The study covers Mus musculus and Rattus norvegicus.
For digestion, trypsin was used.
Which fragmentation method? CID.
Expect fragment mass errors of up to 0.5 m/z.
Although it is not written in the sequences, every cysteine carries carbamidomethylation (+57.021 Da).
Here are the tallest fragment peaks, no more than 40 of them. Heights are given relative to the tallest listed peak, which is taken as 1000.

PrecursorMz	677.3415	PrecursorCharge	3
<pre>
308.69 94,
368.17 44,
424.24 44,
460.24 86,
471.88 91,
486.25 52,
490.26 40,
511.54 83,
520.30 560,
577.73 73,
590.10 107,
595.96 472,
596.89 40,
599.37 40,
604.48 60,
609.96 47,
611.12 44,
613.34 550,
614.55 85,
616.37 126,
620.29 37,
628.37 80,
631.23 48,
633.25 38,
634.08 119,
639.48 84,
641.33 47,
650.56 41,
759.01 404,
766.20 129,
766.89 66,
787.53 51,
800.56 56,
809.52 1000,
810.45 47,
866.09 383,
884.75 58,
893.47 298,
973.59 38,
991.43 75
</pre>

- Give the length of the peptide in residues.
  18 amino acid residues.

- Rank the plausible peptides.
  GGGQITYKWPPNDRPSTR [almost certain]

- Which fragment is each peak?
  460.24: y(4) | 616.37: y(5) | 308.69: y(5) 2+ | 471.88: y(8) 2+ | 520.30: y(9) 2+ | 613.34: y(10) 2+ | 759.01: y(12) 2+ | 809.52: y(13) 2+ | 866.09: y(14) 2+ | 639.48: y(16) 3+ | 991.43: b(9) | 650.56: b(12) 2+ | 599.37: y(5)-NH3 | 511.54: y(9)-H2O 2+ | 787.53: b(8)-H2O | 641.33: b(12)-H2O 2+